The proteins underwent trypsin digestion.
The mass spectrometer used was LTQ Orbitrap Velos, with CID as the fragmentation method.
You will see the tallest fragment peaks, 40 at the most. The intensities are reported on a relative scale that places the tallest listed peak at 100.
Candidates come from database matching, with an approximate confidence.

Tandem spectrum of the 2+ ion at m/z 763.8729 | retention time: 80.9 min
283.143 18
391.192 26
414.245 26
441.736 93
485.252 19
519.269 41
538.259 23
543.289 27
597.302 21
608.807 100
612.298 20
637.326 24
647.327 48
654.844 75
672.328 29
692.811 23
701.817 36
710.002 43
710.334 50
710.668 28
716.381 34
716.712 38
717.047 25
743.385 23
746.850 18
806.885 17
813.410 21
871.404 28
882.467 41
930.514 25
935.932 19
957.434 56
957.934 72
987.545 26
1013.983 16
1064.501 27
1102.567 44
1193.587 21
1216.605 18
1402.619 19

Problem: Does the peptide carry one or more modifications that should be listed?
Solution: Yes; deamidation on N4.

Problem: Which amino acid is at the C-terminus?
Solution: Arginine (R)

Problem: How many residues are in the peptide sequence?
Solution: 13 residues.

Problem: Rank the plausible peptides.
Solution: YFNN[+0.9840]GGILQNVMR
Reliability: 99%
Other contenders: none

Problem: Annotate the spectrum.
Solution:
519.269 → y4
647.327 → y5 +Q
930.514 → y8 +GIL
987.545 → y9 +G
1102.567 → y10 +N[+0.9840]
1216.605 → y11 +N
608.807 → y11²⁺
743.385 → y6-NH3
283.143 → a2

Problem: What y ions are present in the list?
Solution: y4, y5, y8, y9, y10 and y11.